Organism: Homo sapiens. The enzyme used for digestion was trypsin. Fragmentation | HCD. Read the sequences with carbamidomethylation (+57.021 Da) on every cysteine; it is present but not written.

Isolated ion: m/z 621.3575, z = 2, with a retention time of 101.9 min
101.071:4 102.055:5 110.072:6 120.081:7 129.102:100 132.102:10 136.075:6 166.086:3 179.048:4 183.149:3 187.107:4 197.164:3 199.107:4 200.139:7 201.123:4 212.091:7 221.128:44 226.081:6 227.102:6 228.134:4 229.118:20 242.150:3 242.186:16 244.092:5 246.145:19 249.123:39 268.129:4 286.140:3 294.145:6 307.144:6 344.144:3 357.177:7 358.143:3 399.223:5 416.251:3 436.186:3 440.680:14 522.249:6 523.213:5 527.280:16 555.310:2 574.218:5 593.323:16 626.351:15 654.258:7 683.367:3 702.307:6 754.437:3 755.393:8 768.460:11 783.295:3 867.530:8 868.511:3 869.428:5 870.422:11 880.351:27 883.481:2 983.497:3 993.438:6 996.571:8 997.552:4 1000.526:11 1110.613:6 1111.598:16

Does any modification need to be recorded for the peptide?
No, none.

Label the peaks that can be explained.
132.102 y1, 246.145 y2, 1000.526 y9, 242.186 b2, 768.460 b7, 867.530 b8, 996.571 b9, 1110.613 b10, 228.134 y2-H2O, 229.118 y2-NH3, 357.177 y3-H2O, 983.497 y9-NH3, 1111.598 y10-NH3, 268.129 int(PST-H2O), 286.140 int(PST), 399.223 int(PSTL), 527.280 int(PSTLQ), 626.351 int(PSTLQV), 101.071 Q immonium, 102.055 E immonium

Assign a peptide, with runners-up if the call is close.
1) IKPSTLQVENI - 99%